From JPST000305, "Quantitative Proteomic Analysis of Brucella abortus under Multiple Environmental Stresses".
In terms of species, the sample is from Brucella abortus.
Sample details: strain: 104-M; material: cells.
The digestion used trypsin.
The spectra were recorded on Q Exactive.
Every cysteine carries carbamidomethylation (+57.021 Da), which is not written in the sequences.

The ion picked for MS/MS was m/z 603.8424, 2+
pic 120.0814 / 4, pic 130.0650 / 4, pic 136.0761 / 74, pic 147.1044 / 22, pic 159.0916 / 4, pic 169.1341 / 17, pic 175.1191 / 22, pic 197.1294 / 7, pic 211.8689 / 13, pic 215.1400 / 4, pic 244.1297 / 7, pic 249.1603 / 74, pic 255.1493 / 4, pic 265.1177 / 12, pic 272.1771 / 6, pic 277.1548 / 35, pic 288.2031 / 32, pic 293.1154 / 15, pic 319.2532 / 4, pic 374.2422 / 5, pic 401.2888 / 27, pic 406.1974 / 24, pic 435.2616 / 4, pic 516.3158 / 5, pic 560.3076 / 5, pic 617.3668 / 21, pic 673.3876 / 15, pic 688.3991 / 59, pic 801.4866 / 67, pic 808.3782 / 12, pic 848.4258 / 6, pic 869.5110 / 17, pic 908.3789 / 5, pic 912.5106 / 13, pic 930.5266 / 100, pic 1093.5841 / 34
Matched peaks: imm Y = 136.08; y1 = 175.12; a2 = 249.16; internal YE-28 = 265.12; b2 = 277.15; y2 = 288.20; internal YE = 293.12; y3 = 401.29; b3 = 406.20; y4 = 516.32; y5 = 617.37; y6 = 688.40; y7 = 801.49; y8-18 = 912.51; y8 = 930.53; y9 = 1093.58
ID: IYEIATDLIR
P(correct): 0.99
Chemical formula: C55H91N13O17
Precursor error: +3.9 ppm
Bond coverage: 9 of 9
Protein: Replicative DNA helicase (dnaB, Q57ER7)
Species: Brucella abortus
Measured neutral mass: 1205.670 Da